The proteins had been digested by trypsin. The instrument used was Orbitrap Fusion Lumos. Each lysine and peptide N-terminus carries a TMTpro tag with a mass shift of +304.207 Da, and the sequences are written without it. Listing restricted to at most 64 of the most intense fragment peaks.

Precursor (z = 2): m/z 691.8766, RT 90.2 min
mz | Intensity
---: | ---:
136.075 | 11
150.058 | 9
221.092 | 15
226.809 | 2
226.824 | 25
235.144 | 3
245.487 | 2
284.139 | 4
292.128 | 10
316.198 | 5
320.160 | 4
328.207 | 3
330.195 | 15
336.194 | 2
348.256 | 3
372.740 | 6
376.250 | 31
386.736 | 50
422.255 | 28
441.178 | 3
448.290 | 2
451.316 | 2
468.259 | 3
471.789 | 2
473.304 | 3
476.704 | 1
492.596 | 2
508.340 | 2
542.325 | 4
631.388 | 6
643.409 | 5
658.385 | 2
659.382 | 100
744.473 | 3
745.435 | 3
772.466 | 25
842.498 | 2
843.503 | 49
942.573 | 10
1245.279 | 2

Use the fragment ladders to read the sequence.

Precursor neutral mass is 1381.739 Da (m/z 691.8766, charge state 2+).

y-ion series, C-terminus onward, starting at 19.018 (water plus a proton):
y1 150.058: +131.040 = M
y2 221.092: +71.034 = A
y4 441.178: +220.086 = maybe G + Y; order not shown
From the last y ion up to MH+: 941.57 = a stretch of undetermined residues

In the b series, reading runs from the N-terminus and begins at a proton (1.007):
b1 376.250: +375.243 = A with the terminal +304.21
b2 473.304: +97.054 = P
b3 659.382: +186.078 = W
b4 772.466: +113.084 = L/I
b5 843.503: +71.037 = A
b6 942.573: +99.070 = V

The steps fix APWLAV(220.086 Da)AM, where a mass stands for residues that they leave open. L stands for leucine or isoleucine, which have the same mass.

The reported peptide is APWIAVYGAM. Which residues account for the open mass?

220.086 = YG (calculated 220.085)
Peptide mass: 1381.739 Da (calculated).

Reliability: near certain
Identified fragments: 150.058: y1; 221.092: y2; 441.178: y4; 376.250: b1; 473.304: b2; 659.382: b3; 772.466: b4; 843.503: b5; 942.573: b6; 348.256: a1; 631.388: a3; 744.473: a4; 284.139: int. PW; 292.128: int. YGA; 320.160: int. VYG; 468.259: int. PWIA; 136.075: Imm-Y